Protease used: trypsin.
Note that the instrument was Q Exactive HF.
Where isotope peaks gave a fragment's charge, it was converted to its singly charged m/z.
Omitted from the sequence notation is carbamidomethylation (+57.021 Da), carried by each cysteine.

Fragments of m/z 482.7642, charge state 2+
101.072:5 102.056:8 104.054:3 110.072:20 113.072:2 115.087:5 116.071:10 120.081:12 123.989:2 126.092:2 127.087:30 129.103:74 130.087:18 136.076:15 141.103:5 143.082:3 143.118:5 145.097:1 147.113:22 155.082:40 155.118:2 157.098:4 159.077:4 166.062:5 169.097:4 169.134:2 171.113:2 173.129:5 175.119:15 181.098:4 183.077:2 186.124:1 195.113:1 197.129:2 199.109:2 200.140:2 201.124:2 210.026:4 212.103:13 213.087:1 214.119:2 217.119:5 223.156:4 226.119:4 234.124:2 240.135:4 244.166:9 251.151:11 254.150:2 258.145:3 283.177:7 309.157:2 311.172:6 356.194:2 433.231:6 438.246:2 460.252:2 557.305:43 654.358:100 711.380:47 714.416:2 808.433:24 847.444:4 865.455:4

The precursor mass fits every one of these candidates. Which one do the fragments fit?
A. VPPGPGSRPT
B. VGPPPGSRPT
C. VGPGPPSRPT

Candidate C. Matches among the b and y ions: 5 for A, 9 for B and 12 for C.

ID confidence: 0.99
Labelled peaks: y2 (217.119), y4 (460.252), y5 (557.305), y6 (654.358), y7 (711.380), y7 2+ (356.194), y8 (808.433), y9 (865.455), y9 2+ (433.231), b2 (157.098), b3 (254.150), b4 (311.172), y1-H2O (102.056), y2-H2O (199.109), y9-H2O (847.444), a2 (129.103), a4 (283.177), int. GP-CO (127.087), int. GP (155.082), int. PP (195.113), int. GPG (212.103), int. GPGP (309.157), int. PPSR (438.246)